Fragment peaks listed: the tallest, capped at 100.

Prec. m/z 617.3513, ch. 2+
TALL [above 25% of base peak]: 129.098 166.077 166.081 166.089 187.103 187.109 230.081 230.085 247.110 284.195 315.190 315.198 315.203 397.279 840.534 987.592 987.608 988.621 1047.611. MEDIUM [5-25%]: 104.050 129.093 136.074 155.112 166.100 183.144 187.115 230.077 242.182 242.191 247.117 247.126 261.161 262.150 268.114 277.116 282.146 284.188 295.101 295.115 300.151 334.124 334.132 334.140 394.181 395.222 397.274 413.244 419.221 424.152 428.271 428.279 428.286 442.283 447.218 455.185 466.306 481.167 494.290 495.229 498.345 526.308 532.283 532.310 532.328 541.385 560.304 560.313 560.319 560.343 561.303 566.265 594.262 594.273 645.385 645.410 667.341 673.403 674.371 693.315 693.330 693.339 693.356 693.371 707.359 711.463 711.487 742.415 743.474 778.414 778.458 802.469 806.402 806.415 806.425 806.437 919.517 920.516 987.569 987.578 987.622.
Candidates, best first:
* VM[Oxidation]FEGILLKPA - 0.99
Modified residues: oxidation on M2; Precursor mass error: +3.4 ppm; Matched intensity: 20%; Backbone bonds with an ion: 7 of 10; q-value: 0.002; Species: Chlamydomonas reinhardtii; Order not shown by the fragments: V1-M2, G5-I6, P10-A11
Matched peaks: immonium M = 104.050 | y2 = 187.109 | b2 = 247.110 | y3 = 315.203 | b3 = 394.181 | y4 = 428.286 | y9^2 = 494.290 | b6 = 693.330 | y7 = 711.487 | b7-CH4SO = 742.415 | a7 = 778.414 | b7 = 806.415 | y8 = 840.534 | y9 = 987.592 | b9 = 1047.611

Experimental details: The sample was taken from Chlamydomonas reinhardtii. Peptides were produced with trypsin as the protease. Measured on TripleTOF 5600.